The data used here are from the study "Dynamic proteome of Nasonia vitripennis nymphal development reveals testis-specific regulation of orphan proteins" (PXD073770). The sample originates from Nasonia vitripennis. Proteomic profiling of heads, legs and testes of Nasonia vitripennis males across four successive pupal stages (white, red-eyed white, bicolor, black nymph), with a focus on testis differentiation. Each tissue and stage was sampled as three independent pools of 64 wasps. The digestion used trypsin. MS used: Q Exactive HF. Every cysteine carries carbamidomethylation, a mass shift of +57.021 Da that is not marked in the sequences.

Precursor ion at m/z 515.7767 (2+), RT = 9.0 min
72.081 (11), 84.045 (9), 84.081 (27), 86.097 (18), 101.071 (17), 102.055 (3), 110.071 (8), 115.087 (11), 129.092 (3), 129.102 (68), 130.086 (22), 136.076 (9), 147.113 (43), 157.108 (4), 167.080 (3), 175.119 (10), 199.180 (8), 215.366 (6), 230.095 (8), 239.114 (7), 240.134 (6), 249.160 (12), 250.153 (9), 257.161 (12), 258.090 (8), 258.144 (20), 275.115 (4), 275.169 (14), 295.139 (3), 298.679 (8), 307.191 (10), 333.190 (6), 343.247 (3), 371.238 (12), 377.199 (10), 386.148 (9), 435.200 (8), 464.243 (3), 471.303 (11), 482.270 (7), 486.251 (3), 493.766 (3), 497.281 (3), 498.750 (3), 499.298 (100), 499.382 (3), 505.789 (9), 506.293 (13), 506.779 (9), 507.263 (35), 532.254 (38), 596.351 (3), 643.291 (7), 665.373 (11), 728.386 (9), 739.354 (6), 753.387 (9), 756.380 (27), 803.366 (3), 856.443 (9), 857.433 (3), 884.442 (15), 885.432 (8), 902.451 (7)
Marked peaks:
immonium Q-NH3 84.05
immonium K-NH3 84.08
immonium L/I 86.10
immonium Q 101.07
y1-H2O 129.10
y1-NH3 130.09
y1 147.11
internal PC-CO 230.10
b4(2+) 250.15
y2-H2O 257.16
internal PC 258.09
y2-NH3 258.14
y2 275.17
b5(2+) 298.68
a3 343.25
b3 371.24
internal QPC 386.15
y3 435.20
a4 471.30
b4-NH3 482.27
b4 499.30
precursor-NH3(2+) 507.26
y4 532.25
b5 596.35
y5-NH3 643.29
a6 728.39
b6-NH3 739.35
b6 756.38
a7 856.44
b7 884.44
Top hit: RTIQPCQK (prob. 99%)
Formula: C42H75N15O13S | Theoretical neutral mass: 1029.5389 Da | Bond coverage: 5 of 7 | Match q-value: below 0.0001 | Source protein: Heat shock 70 kDa protein cognate 5 (A0A7M7LL53) | Position in protein: 366-373 | Species: Nasonia vitripennis